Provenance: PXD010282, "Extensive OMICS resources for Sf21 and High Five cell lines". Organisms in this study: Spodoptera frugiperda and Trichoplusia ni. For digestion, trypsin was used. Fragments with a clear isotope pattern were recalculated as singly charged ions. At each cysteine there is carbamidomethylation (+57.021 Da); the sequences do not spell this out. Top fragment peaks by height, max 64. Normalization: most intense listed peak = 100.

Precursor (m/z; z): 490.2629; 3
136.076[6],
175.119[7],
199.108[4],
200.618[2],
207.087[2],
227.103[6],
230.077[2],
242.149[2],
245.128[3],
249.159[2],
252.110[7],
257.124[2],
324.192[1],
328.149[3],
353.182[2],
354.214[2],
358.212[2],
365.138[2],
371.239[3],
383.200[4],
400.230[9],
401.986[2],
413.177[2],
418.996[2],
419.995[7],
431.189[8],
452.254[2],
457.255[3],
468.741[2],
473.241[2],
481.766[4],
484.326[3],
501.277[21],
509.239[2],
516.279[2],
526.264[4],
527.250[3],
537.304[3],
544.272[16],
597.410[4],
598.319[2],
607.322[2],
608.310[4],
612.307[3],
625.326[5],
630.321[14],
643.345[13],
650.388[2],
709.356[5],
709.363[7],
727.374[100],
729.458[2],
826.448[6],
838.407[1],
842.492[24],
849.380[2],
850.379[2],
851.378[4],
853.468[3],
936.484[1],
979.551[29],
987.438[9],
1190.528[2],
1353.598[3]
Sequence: SSQQLVVPETPQR
Est. probability: 99%
Runners-up: n/a
Mods: none
Precursor error: -0.9 ppm
Intensity explained: 59%
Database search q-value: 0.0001
Residues the ladder does not order: S1-Q4, P11-Q12
Interpreted peaks: 727.374 -> y(6) | 501.277 -> y(4) | 544.272 -> b(5) | 630.321 -> y(5) | 643.345 -> b(6) | 400.230 -> y(3) | 431.189 -> b(4) | 709.363 -> y(6)-H2O | 175.119 -> y(1) | 826.448 -> y(7) | 227.103 -> internal-PE | 625.326 -> b(6)-H2O | 383.200 -> y(3)-NH3 | 199.108 -> internal-TP | 526.264 -> b(5)-H2O | 328.149 -> internal-PET | 527.250 -> b(5)-NH3 | 612.307 -> y(5)-H2O | 257.124 -> internal-QQ | 516.279 -> a(5) | 242.149 -> internal-QL | 413.177 -> b(4)-H2O | 200.618 -> y(3)++